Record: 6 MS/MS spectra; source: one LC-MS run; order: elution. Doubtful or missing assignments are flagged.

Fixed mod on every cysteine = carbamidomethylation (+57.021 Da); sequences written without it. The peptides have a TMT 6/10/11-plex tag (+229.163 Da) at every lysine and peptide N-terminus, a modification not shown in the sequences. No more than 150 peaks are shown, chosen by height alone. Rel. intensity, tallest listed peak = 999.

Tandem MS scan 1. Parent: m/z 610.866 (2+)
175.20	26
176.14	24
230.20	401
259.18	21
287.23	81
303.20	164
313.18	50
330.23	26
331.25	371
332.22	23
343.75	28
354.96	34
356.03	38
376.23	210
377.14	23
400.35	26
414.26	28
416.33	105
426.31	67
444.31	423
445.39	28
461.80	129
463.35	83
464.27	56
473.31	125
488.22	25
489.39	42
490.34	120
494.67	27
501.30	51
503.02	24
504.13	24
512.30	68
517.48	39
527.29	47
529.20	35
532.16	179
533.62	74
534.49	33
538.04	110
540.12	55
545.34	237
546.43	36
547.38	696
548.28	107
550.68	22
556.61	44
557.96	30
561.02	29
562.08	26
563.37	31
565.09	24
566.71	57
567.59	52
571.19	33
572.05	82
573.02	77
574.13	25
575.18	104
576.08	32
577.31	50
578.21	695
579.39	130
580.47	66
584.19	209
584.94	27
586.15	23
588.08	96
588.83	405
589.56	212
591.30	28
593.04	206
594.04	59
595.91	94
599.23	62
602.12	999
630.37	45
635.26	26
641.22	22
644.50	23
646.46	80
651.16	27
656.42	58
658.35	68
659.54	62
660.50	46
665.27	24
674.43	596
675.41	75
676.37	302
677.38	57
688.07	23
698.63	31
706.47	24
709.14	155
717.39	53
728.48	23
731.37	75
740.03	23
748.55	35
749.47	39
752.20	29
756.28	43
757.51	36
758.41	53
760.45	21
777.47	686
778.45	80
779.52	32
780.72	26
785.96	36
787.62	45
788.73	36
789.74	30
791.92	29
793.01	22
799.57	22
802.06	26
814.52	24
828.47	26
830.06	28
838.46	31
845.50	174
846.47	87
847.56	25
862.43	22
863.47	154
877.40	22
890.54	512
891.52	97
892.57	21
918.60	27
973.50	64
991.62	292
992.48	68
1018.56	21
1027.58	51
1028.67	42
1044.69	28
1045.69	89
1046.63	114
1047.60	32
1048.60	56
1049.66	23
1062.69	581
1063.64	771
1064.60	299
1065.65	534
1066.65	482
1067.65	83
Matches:
1. TLTEGNK	secure
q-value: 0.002 | Measured neutral mass: 1219.717 Da
Peak identities: a(1) 303.20, b(1) 331.25, y(1) 376.23, y(1) 13C 377.14, a(2) 416.33, b(2)-H2O 426.31, b(2) 444.31, b(2) 13C 445.39, y(2)-NH3 473.31, y(2) 490.34, a(3) 517.48, b(3) 545.34, b(3) 13C 546.43, y(3) 547.38, y(3) 13C 548.28, precursor-H2O++ 602.12, a(4) 646.46, b(4)-H2O 656.42, y(4)-H2O 658.35, b(4) 674.43, b(4) 13C 675.41, y(4) 676.37, y(4) 13C 677.38, b(5) 731.37, y(5)-NH3 760.45, y(5) 777.47, y(5) 13C 778.45, b(6)-NH3 828.47, b(6) 845.50, b(6) 13C 846.47, y(6) 890.54, y(6) 13C 891.52

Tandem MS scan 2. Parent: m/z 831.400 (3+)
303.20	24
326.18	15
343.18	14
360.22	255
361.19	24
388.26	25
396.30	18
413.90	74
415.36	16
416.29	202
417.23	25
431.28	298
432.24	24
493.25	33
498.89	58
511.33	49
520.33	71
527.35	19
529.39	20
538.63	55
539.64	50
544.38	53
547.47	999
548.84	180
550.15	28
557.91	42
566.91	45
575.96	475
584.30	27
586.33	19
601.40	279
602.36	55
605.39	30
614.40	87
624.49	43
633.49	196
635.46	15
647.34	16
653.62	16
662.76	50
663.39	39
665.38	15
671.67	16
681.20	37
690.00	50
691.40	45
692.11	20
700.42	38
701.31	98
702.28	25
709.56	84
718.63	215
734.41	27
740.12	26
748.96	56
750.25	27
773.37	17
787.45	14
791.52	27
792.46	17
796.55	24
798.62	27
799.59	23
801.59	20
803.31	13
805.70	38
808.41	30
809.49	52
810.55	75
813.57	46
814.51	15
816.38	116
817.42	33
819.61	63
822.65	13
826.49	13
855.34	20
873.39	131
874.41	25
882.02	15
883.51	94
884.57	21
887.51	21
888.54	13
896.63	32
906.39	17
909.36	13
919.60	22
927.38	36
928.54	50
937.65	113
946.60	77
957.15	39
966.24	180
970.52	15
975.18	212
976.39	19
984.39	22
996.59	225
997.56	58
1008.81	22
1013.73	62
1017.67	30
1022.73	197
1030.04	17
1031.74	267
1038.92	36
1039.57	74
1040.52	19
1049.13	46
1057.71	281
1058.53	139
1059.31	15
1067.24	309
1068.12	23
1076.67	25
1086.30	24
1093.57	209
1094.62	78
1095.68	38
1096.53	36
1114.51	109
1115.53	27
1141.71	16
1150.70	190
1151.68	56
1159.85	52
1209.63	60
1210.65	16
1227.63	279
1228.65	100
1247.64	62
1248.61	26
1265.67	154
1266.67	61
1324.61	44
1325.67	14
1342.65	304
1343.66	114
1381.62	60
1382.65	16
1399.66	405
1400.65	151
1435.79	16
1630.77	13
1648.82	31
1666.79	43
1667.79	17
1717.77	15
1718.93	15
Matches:
1. GEP[Oxidation]GDDGPSGLDGPP[Oxidation]GPQGLAGQR	favoured
Measured neutral mass: 2491.178 Da
Peak identities: y(2) 303.20, y(3) 360.22, y(3) 13C 361.19, a(2) 388.26, b(2) 416.29, b(2) 13C 417.23, y(4) 431.28, y(4) 13C 432.24, b(3)-H2O 511.33, b(3) 529.39, y(5) 544.38, y(11)++ 547.47, y(12)++ 575.96, y(6) 601.40, y(6) 13C 602.36, b(11)++ 614.40, y(13)++ 633.49, y(14)++ 690.00, b(13)++ 700.42, b(5) 701.31, b(5) 13C 702.28, y(15)-H2O++ 709.56, y(15)++ 718.63, b(14)++ 748.96, y(8)-NH3 809.49, y(17)++ 810.55, b(6) 816.38, b(6) 13C 817.42, b(7) 873.39, b(7) 13C 874.41, y(9) 883.51, y(9) 13C 884.57, y(19)++ 896.63, b(18)-H2O++ 937.65, b(18)++ 946.60, b(19)-H2O++ 966.24, b(19)++ 975.18, y(10) 996.59, y(10) 13C 997.56, b(20)-H2O++ 1022.73, b(20)++ 1031.74, b(21)++ 1067.24, y(11) 1093.57, y(11) 13C 1094.62, b(10) 1114.51, b(10) 13C 1115.53, y(12) or b(23)-H2O++ 1150.70, b(11)-H2O 1209.63, b(11)-H2O 13C 1210.65, b(11) 1227.63, b(11) 13C 1228.65, y(13)-H2O 1247.64, y(13) 1265.67, y(13) 13C 1266.67, b(12)-H2O 1324.61, b(12)-H2O 13C 1325.67, b(12) 1342.65, b(12) 13C 1343.66, b(13)-H2O 1381.62, b(13)-H2O 13C 1382.65, b(13) 1399.66, b(13) 13C 1400.65, y(15) 1435.79, b(16)-H2O 1648.82, b(16) 1666.79, b(16) 13C 1667.79

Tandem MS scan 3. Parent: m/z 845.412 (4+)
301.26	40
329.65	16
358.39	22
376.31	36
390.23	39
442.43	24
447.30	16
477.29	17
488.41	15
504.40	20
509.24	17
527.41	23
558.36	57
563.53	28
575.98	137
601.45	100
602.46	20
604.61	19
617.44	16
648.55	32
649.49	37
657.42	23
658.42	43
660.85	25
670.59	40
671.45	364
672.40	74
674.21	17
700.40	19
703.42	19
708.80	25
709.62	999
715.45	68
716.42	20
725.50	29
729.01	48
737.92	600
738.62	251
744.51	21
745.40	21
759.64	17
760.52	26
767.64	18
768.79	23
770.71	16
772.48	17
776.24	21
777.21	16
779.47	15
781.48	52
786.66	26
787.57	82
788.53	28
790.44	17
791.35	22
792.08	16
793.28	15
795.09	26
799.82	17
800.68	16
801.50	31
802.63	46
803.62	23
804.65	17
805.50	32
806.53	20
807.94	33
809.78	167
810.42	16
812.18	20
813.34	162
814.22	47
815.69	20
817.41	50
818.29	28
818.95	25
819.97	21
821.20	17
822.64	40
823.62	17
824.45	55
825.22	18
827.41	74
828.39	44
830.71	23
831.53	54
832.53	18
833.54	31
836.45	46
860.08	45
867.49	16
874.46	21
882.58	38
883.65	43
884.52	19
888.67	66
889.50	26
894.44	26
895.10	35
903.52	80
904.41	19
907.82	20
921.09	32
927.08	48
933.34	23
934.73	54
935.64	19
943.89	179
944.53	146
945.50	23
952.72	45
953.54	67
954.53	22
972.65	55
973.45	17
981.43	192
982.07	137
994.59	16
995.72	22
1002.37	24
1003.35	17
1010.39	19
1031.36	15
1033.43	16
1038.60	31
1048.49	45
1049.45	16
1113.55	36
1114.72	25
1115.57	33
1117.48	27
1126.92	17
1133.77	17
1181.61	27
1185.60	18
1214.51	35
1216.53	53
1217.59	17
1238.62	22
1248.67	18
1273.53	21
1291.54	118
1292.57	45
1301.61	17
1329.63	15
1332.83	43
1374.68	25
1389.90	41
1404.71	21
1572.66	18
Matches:
1. CPALPNACTCTQDSVGPP[Oxidation]GPP[Oxidation]GPAGGPGAK	favoured
Measured neutral mass: 3377.619 Da
Peak identities: y(1) 376.31, b(1) 390.23, b(3) 558.36, y(11)++ 575.98, y(4) 601.45, y(4) 13C 602.46, y(5) 658.42, b(4) 671.45, b(4) 13C 672.40, y(14)++ 709.62, y(6) 715.45, y(6) 13C 716.42, y(15)++ 737.92, y(16)++ 787.57, b(6) 882.58, y(8) 883.65, y(8) 13C 884.52, y(18)++ 888.67, b(14)++ 903.52, b(7) 953.54, b(7) 13C 954.53, b(16)++ 981.43, b(8) 1113.55, b(8) 13C 1114.72, b(10) 1374.68

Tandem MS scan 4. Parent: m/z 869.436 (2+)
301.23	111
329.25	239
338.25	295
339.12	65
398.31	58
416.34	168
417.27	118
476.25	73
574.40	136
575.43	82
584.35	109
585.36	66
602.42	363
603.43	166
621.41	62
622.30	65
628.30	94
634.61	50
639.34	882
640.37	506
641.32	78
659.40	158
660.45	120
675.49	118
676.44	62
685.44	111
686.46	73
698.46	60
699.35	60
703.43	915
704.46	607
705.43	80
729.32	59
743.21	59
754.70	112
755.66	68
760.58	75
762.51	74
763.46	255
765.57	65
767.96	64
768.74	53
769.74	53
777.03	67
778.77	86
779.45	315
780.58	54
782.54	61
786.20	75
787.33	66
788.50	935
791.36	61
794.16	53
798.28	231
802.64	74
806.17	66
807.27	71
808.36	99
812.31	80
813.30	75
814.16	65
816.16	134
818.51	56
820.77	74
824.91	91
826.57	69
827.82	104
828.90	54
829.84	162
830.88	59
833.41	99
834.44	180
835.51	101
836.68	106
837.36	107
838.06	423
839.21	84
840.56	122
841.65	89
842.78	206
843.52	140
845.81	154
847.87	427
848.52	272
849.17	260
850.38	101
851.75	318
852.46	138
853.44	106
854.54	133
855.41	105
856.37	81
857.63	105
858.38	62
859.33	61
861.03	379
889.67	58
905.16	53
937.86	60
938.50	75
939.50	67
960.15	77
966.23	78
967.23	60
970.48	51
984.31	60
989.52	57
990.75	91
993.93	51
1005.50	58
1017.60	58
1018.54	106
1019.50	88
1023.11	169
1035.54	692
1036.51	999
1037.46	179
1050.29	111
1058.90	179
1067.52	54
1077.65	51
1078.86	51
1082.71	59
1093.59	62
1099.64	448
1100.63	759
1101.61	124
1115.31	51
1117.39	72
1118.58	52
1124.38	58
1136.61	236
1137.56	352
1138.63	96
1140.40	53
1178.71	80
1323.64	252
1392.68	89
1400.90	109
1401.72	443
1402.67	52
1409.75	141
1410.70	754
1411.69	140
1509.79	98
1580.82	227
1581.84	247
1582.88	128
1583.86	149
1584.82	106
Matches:
1. VSWTPPSDSVDRY	secure
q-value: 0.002 | Measured neutral mass: 1736.857 Da
Peak identities: a(1) 301.23, b(1) 329.25, y(2) 338.25, b(2)-H2O 398.31, b(2) 416.34, a(3) 574.40, b(3)-H2O 584.35, b(3) 602.42, b(3) 13C 603.43, y(5)-H2O 621.41, y(5)-NH3 622.30, y(5) 639.34, a(4) 675.49, b(4)-H2O 685.44, b(4) 703.43, b(5)-H2O 782.54, y(8) 938.50, y(9)-H2O 1017.60, y(9)-NH3 1018.54, y(9) 1035.54, b(8) 1099.64, y(10) 1136.61, y(12)-NH3 1392.68, y(12) 1409.75

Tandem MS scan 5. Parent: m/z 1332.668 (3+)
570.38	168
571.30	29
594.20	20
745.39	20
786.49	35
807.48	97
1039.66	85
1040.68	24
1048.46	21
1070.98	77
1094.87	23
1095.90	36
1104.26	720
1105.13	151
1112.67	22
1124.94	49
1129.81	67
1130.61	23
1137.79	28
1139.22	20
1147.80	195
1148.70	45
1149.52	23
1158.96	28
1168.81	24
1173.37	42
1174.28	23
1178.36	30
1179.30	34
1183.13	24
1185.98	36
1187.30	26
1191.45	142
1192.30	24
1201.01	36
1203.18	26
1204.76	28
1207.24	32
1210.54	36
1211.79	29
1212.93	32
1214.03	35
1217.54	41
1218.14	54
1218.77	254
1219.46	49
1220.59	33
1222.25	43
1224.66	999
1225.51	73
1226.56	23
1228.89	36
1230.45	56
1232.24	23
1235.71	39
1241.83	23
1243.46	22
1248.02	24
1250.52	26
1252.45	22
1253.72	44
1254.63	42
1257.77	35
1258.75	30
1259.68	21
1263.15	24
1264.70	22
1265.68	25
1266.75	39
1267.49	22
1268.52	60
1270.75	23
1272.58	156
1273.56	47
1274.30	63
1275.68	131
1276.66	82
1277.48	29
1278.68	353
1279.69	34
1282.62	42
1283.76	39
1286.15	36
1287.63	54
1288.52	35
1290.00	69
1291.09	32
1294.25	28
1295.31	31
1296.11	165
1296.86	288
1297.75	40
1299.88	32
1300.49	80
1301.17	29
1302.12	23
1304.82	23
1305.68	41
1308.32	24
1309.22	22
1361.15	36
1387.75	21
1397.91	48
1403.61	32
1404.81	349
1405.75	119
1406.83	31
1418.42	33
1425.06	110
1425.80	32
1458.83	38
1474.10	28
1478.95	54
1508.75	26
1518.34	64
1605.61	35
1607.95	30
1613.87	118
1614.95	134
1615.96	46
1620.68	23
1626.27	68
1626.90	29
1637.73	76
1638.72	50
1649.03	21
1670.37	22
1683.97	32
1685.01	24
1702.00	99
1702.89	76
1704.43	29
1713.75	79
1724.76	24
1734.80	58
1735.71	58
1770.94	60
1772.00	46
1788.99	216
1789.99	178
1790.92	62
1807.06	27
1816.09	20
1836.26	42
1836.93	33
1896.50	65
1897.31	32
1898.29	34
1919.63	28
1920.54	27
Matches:
1. EVSTVSESVQEPLSSPPQ[Deamidated]EAAPEEEQSQSEPPK	uncertain
2. EVSTVSESVQEPLSSPPQEAAPEEEQSQSEPPK picked at isotope +1	uncertain
Measured neutral mass: 3994.982 Da
Peak identities (first sequence): y(3) 570.38, y(3) 13C 571.30, y(5) 786.49, y(12)++ 807.48, y(18)++ 1104.26, b(20)-H2O++ or b(9) 1147.80, y(20)++ 1191.45, b(10)-H2O 1257.77, b(10) 1275.68, b(10) 13C 1276.66, y(22)++ 1296.86, b(11) 1404.81, b(11) 13C 1405.75, y(24)++ or b(25)-H2O++ 1425.06, y(26)++ 1518.34, y(12) 1613.87, b(13) 1614.95, b(13) 13C 1615.96, b(14)-H2O 1683.97, b(14) 1702.00, b(14) 13C 1702.89, b(15)-H2O 1770.94, b(15) 1788.99, b(15) 13C 1789.99

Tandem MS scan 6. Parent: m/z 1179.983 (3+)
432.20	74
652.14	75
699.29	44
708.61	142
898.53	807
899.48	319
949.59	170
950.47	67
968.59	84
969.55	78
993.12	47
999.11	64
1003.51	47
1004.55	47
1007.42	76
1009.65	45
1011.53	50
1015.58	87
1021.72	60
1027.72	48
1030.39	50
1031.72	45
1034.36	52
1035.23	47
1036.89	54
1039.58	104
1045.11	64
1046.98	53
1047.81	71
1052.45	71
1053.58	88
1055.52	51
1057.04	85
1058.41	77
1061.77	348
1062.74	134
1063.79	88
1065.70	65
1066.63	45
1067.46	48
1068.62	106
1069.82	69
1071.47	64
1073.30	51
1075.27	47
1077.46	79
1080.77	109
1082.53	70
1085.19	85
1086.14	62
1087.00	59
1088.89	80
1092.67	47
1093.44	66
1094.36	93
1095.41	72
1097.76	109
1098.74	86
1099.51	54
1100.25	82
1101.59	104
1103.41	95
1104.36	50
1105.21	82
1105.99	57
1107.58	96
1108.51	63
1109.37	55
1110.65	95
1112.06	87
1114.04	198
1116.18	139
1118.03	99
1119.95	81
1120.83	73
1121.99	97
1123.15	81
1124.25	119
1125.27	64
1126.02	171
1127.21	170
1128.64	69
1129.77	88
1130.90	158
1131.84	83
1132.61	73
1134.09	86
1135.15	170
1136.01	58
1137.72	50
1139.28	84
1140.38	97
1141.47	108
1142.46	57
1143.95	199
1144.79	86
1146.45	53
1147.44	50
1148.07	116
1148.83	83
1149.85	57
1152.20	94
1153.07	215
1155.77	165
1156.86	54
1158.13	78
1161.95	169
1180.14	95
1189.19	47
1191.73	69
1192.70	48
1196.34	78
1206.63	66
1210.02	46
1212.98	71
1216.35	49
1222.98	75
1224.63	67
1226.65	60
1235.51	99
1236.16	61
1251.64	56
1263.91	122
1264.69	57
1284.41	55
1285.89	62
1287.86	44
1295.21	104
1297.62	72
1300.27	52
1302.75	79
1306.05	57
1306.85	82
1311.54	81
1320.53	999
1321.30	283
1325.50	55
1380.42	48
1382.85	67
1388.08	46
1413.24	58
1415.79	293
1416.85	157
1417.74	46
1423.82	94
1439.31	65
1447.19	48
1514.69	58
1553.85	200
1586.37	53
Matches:
1. SDPAVLHPGQALPPTTLSLQESGLPPQEAK picked at isotope +1	favoured
Measured neutral mass: 3536.927 Da (M+1 peak)
Peak identities: b(2) 432.20, b(12)++ 708.61, y(6) 898.53, y(6) 13C 899.48, b(7) 949.59, b(7) 13C 950.47, y(18)++ 1061.77, y(8) 1068.62, y(8) 13C 1069.82, y(19)++ or b(20)-H2O++ 1118.03, y(9) 1155.77, y(9) 13C 1156.86, b(22)++ 1235.51, b(23)++ 1263.91, y(23)++ 1295.21, b(11) 1302.75, b(24)++ 1320.53, b(12) 1415.79, b(12) 13C 1416.85, y(28)++ 1553.85

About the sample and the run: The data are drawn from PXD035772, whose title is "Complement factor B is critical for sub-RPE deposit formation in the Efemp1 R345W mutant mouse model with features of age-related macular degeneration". The material is from Mus musculus. Whole eyes minus lens; reduction, alkylation, ethanol-chloroform precipitation, trypsin digestion, TMT11 labelling, pooled, high-pH reversed-phase fractionation into 12 fractions, SPS-MS3 on Orbitrap Fusion Lumos. The proteins underwent trypsin digestion. Instrument: Orbitrap Fusion Lumos; fragmentation: CID. Low-resolution MS/MS; allow 0.5 m/z on fragment masses.